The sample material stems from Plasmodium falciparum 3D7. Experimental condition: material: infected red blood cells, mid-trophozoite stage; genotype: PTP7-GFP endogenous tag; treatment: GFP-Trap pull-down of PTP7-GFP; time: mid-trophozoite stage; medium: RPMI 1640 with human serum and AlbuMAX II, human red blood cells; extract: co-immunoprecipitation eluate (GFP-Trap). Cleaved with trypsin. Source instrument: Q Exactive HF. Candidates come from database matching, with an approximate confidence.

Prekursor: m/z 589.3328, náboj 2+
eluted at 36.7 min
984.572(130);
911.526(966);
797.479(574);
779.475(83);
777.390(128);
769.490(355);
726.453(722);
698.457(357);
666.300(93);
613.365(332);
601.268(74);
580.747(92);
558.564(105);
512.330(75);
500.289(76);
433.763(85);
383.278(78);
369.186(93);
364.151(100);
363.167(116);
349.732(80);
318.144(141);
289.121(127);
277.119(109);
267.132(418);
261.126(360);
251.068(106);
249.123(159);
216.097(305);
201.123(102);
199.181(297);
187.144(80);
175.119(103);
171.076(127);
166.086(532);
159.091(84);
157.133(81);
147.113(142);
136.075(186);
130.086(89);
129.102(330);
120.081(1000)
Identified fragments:
- 166.086: y1
- 267.132: y2
- 383.278: b3
- 613.365: b5
- 726.453: b6
- 797.479: b7
- 911.526: b8
- 249.123: y2-H2O
- 363.167: y3-H2O
- 364.151: y3-NH3
- 777.390: y7-H2O
- 779.475: b7-H2O
- 199.181: a2
- 698.457: a6
- 769.490: a7
- 216.097: internal-NT
- 120.081: imm F
Peptide call: IIRETLANTF [99%]
Elemental formula: C53H88N14O16
Intensity explained: 68%
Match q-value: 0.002
From protein: Protein SIS1 (PF3D7_0213100, O96212)
Residues: 319-328
Protein's organism: Plasmodium falciparum